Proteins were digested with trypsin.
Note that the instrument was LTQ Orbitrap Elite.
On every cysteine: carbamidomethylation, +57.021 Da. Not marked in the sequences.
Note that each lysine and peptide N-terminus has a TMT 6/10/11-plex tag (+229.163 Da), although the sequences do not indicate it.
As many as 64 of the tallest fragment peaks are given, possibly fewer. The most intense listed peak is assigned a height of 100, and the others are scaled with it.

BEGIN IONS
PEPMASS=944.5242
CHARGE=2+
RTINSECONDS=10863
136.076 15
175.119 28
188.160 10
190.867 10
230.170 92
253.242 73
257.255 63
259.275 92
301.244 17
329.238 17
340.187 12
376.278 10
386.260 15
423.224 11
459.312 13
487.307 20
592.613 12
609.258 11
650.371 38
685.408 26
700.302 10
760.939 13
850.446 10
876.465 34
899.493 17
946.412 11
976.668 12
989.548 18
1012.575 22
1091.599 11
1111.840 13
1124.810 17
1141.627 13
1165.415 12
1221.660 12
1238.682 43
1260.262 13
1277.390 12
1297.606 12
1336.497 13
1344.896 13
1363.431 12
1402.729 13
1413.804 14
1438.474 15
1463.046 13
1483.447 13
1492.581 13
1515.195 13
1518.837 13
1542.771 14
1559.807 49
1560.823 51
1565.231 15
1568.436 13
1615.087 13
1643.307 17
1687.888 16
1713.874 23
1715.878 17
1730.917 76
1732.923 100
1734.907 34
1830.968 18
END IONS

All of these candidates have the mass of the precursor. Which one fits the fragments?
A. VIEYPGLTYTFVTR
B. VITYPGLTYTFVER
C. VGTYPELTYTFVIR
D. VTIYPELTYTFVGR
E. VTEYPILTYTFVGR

Result: C, VGTYPELTYTFVIR.

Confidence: 0.99
Assigned peaks: 175.119 -> y1 +R | 899.493 -> y7 | 1012.575 -> y8 +L | 1141.627 -> y9 +E | 1238.682 -> y10 +P | 1559.807 -> y13 +GTY | 329.238 -> b1 +V | 386.260 -> b2 +G | 487.307 -> b3 +T | 650.371 -> b4 +Y | 876.465 -> b6 +PE | 989.548 -> b7 +L | 1221.660 -> y10-17 | 1542.771 -> y13-17 | 301.244 -> a1 | 459.312 -> a3 | 340.187 -> int(PEL) | 136.076 -> imm. Y | 230.170 -> whole tag | 1560.823 -> y13 iso1